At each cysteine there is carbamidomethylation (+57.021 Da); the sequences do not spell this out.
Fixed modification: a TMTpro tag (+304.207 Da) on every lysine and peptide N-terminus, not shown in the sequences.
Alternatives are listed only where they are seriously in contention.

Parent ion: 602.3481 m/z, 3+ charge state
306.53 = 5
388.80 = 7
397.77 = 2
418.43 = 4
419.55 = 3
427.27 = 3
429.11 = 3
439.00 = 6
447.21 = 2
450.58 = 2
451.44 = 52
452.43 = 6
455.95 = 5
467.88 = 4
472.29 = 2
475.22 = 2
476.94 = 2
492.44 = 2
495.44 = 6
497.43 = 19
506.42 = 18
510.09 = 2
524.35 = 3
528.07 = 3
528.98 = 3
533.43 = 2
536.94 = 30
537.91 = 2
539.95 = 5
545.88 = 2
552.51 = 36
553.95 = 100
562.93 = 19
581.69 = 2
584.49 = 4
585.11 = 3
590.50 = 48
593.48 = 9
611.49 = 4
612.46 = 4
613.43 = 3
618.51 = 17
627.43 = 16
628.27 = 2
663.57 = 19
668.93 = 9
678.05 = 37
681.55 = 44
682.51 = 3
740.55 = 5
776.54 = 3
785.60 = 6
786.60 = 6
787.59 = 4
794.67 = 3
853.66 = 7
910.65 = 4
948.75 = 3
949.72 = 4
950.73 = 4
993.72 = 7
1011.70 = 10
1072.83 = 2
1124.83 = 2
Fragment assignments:
451.44 y1 +K
552.51 y2 +T
681.55 y3 +E
794.67 y4 +I
533.43 y7^2 +LGT
590.50 y8^2 +N
740.55 b4
853.66 b5 +L
910.65 b6 +G
455.95 b6^2
1011.70 b7 +T
506.42 b7^2
1124.83 b8 +I
562.93 b8^2
627.43 b9^2 +E
678.05 b10^2 +T
663.57 y3-H2O
497.43 b7-H2O^2
553.95 b8-H2O^2
618.51 b9-H2O^2
668.93 b10-H2O^2
452.43 y1+i
682.51 y3+i
Candidate: SSFNLGTIETK
Chance of being right: 0.99
Formula: C68[13C]14H135N15[15N]4O25
Calculated mass: 1804.0228 Da
Mass error: -0.2 ppm
Backbone bonds with an ion: 8 of 10
Source protein: Nuclear pore complex protein Nup153 (NUP153, P49790)
Position in protein: 1046-1056
Organism: Homo sapiens
Observed mass: 1804.022 Da
Order not shown by the fragments: S1-F3

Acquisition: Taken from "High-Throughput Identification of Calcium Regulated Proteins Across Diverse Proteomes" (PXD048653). Sample source (organism): Homo sapiens. Sample conditions: strain: HEK293T; material: cell lysate, soluble fraction after heating; treatment: thermal gradient 42-62 °C (PISA). The digestion used trypsin. Precursors were fragmented using CID; instrument: Orbitrap Eclipse. Low-resolution MS/MS; allow 0.5 m/z on fragment masses.